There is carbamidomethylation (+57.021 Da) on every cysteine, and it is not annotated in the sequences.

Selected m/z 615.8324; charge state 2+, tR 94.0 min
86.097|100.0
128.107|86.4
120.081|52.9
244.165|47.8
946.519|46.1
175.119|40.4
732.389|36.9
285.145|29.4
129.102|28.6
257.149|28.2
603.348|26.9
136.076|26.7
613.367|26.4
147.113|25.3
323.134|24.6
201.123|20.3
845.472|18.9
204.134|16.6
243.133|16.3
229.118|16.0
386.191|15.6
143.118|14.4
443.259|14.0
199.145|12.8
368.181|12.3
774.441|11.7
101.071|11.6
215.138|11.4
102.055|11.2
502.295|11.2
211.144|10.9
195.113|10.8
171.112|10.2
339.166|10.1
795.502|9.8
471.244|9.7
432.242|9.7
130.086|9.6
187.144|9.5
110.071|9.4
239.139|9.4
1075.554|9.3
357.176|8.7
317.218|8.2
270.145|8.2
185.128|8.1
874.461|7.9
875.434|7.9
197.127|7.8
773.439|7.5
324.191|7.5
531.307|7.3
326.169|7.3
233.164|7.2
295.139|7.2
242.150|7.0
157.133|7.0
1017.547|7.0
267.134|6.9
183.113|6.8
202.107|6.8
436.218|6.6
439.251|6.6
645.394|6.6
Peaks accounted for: y1 +R 175.119, y4 +IVD 502.295, y5 +T 603.348, y6 +E 732.389, y7 +L 845.472, y8 +T 946.519, y9 +E 1075.554, b2 +(ac)-LE 285.145, b3 +T 386.191, b2-H2O 267.134, b3-H2O 368.181, a1 128.107, a2 257.149, int. TL-CO 187.144, int. TL-H2O 197.127, int. TL 215.138, int. LE 243.133, immonium L/I 86.097, immonium E 102.055
Possible identities: {"(ac)-LETLETIVDR": "80%"}

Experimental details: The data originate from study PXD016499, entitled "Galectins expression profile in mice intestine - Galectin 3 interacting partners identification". The analysed material came from Mus musculus. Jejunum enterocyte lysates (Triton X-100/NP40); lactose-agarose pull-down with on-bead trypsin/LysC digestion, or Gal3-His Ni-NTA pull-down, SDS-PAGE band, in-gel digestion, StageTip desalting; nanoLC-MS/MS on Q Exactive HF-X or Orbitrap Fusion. Sample details: strain: C57BL/6; material: jejunum enterocytes. The proteins were cleaved with trypsin. Dissociation method: HCD.